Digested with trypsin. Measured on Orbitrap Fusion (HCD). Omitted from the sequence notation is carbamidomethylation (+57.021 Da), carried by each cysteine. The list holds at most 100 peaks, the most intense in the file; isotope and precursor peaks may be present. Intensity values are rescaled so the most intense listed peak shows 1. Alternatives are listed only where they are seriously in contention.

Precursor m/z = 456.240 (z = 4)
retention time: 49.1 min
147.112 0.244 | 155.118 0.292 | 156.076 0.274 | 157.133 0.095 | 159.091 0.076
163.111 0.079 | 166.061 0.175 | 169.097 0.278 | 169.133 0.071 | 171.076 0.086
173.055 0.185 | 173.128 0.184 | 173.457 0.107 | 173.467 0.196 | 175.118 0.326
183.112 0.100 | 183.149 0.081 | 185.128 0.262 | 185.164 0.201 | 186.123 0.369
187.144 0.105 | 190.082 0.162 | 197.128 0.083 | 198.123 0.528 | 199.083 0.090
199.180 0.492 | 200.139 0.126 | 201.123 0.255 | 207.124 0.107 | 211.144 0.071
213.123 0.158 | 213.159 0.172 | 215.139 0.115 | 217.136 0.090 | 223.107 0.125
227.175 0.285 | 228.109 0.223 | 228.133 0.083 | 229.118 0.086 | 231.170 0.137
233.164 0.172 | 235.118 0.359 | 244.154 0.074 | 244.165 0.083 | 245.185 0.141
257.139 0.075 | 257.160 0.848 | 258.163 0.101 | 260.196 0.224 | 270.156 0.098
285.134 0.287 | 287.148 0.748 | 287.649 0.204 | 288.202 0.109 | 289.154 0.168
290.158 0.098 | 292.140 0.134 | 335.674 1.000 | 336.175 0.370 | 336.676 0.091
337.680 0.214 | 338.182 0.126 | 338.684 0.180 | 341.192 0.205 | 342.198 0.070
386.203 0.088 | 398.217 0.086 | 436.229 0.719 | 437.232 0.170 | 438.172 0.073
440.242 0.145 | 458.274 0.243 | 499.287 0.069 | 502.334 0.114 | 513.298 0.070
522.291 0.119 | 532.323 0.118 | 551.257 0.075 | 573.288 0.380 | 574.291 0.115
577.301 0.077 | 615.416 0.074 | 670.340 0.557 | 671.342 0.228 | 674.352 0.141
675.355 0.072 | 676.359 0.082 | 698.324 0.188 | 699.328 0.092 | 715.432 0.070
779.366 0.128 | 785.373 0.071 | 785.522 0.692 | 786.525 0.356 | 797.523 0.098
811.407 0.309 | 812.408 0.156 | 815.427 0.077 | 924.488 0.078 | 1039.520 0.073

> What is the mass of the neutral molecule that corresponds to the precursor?
Applying (m/z − 1.00728) × 4 yields 1820.931 Da.

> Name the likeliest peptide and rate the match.
ILFHGENILDPHFNR
How sure: 99%
Alternatives: none

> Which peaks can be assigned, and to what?
175.118 y1, 199.180 a2, 227.175 b2, 287.148 y4++, 287.649 y4++ isotope, 335.674 y5++, 336.175 y5++ isotope, 336.676 y5++ 2nd isotope, 398.217 int. LFH, 436.229 y3, 437.232 y3 isotope, 438.172 int. HGEN, 573.288 y4, 574.291 y4 isotope, 670.340 y5, 671.342 y5 isotope, 785.373 y6, 811.407 b7, 812.408 b7 isotope, 924.488 b8

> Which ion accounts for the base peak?
The ion at m/z 335.674 is y5++, corresponding to the last 5 residues (PHFNR), charge 2+.